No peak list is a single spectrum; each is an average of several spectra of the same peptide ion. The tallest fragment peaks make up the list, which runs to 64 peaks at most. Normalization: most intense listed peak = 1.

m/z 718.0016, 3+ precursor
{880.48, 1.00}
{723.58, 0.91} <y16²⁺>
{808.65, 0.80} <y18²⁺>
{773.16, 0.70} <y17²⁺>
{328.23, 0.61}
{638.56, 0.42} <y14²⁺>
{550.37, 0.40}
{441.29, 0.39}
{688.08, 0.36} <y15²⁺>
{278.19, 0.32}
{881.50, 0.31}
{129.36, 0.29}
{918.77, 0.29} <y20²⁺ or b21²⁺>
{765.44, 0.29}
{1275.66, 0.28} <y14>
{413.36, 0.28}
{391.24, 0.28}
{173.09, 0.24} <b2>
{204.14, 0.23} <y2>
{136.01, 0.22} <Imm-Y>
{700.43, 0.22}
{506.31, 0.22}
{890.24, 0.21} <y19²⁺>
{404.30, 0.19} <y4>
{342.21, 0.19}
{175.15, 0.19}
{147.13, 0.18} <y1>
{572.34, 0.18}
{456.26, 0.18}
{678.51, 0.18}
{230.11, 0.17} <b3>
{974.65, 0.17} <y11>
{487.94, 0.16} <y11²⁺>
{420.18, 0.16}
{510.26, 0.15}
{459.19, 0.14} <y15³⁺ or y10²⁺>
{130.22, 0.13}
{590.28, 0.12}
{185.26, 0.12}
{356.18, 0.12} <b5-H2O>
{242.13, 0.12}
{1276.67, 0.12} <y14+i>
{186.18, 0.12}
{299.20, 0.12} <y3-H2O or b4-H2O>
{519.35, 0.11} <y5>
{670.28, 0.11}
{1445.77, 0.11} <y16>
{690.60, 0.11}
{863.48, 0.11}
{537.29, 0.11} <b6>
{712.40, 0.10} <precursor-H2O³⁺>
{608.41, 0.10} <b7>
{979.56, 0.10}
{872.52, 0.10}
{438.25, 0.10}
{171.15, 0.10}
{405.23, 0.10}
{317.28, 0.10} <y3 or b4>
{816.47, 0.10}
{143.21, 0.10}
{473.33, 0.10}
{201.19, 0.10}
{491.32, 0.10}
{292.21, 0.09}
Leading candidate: DGGSGYAVAVGEDGRGAGGDSLGK (very high)
Elemental formula: C87H138N28O36; Theoretical neutral mass: 2150.9829 Da; Matched intensity: 46%; Bonds covered: 13 of 23; Order not fixed by the main ion series: D1-G2, S4-G5, G11-D13, G14-G19, S21-L22

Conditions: Derived from Zea mays. The fragments were produced by HCD. Expect fragment mass errors of up to 0.5 m/z.